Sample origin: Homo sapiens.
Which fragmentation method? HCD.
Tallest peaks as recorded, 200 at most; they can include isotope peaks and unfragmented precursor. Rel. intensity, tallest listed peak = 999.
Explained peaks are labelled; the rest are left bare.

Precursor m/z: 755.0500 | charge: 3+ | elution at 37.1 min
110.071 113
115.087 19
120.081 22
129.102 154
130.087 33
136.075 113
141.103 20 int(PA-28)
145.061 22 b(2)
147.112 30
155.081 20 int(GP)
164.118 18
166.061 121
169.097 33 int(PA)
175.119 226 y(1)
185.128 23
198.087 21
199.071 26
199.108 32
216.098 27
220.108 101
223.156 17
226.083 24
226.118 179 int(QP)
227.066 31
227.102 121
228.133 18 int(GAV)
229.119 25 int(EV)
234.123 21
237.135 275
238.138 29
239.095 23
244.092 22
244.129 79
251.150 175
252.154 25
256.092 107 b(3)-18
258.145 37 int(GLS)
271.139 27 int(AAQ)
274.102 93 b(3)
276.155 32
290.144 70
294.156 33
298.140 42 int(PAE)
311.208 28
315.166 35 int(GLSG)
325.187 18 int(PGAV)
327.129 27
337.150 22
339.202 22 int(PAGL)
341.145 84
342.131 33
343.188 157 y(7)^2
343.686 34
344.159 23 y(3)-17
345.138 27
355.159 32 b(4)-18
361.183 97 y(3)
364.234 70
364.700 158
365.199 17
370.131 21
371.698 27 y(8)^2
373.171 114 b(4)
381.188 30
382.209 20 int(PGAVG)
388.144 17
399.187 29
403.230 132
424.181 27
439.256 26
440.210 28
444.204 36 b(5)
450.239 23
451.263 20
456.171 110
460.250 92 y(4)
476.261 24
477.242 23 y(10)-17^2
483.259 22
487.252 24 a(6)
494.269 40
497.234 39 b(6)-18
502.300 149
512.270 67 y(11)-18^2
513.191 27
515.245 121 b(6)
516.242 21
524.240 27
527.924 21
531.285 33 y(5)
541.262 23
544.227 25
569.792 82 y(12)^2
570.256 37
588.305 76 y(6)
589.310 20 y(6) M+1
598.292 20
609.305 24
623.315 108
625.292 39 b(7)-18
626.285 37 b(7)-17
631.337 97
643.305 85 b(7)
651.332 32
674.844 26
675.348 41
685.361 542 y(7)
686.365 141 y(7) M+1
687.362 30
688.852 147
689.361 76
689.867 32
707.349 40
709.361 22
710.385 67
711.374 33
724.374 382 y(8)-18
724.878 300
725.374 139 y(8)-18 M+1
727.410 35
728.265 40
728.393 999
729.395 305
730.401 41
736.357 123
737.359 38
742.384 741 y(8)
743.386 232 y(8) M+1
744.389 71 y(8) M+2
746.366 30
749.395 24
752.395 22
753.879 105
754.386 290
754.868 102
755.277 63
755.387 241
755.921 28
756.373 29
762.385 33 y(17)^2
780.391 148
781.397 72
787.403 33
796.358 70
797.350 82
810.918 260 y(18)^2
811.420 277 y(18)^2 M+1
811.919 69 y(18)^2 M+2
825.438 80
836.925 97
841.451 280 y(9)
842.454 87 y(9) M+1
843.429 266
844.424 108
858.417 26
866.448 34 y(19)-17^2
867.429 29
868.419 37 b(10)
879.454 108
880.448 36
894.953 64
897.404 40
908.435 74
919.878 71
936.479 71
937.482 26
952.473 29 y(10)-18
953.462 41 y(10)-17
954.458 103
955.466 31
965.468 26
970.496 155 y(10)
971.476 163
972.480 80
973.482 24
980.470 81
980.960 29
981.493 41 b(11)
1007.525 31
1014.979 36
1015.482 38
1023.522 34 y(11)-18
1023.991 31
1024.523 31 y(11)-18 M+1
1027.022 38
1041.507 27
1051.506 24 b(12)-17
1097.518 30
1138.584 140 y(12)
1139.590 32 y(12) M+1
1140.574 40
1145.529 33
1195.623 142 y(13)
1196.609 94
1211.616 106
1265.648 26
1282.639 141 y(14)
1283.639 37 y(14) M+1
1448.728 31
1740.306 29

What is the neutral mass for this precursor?
It is 2262.128 Da, since (m/z − 1.00728) × 3 gives that value.

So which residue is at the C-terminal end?
Residue: arginine (R).

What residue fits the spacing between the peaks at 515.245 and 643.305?
The observed gap, 128.060, agrees with the residue mass of glutamine (Q), 128.059.

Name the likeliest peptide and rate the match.
GSEVAAQPAGLSGPAEVGPGAVGER (almost certain)

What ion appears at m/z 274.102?
m/z 274.102 is assigned as b(3), that is, the first 3 residues (GSE), charge 1+.